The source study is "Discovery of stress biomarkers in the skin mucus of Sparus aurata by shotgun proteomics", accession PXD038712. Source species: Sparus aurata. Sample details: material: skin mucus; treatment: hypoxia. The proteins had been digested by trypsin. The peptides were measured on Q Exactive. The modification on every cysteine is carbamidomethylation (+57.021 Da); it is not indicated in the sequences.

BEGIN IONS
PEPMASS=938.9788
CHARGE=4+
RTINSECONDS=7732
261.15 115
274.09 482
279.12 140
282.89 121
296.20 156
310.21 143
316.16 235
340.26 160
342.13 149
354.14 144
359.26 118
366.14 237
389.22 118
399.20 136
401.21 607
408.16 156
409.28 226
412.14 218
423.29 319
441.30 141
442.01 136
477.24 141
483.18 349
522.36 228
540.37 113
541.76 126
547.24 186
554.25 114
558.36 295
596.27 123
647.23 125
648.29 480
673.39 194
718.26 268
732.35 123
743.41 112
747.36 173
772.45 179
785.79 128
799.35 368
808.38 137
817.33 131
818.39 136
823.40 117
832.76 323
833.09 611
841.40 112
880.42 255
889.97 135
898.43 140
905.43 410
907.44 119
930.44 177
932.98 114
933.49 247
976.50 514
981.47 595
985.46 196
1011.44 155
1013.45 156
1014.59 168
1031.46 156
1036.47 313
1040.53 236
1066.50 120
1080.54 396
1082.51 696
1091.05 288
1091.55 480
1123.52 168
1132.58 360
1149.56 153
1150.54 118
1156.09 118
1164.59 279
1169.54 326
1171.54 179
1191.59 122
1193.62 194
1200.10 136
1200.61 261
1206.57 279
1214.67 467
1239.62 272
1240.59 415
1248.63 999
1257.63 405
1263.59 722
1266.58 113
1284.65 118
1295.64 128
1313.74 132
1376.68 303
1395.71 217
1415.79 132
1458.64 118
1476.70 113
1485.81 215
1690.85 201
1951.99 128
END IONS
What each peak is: y3 = 359.26, y5 = 558.36, y6 = 673.39, y7 = 772.45, y9 = 1014.59, y11 = 1214.67, y12 = 1313.74, y14 = 1485.81, y14^2 = 743.41, y17^2 = 932.98, y18 = 1951.99, y18^2 = 976.50, y19^2 = 1040.53, y20^2 = 1091.05, y21^2 = 1164.59, y22^2 = 1200.10, y23^2 = 1248.63, y23^3 = 832.76, b3 = 340.26, b4 = 441.30, b5 = 540.37, b12 = 1257.63, y22-NH3^2 = 1191.59, b4-H2O = 423.29, b5-H2O = 522.36, b12-H2O = 1239.62, b12-NH3 = 1240.59, int. PAF = 316.16, y23^3 M+1 = 833.09, y17^2 M+1 = 933.49, y20^2 M+1 = 1091.55, y22^2 M+1 = 1200.61
Leading candidate: IILTVTDSNDNAPAFTQSSYEATVAENKVDAQIVK
Assignment confidence: 0.99
Molecular formula: C163H262N42O59 | Monoisotopic mass: 3751.8792 Da | Precursor mass error: +1.8 ppm | Explained intensity: 38% | Cleavages seen: 18 of 34 | Protein: Cadherin-1 (CDH1, A0A0E3DBY0) | Location: 384-418 | Residues the ladder does not order: T6-A12, S19-E21, A22-T23, A25-E26, N27-K28, A31-Q32, I33-K35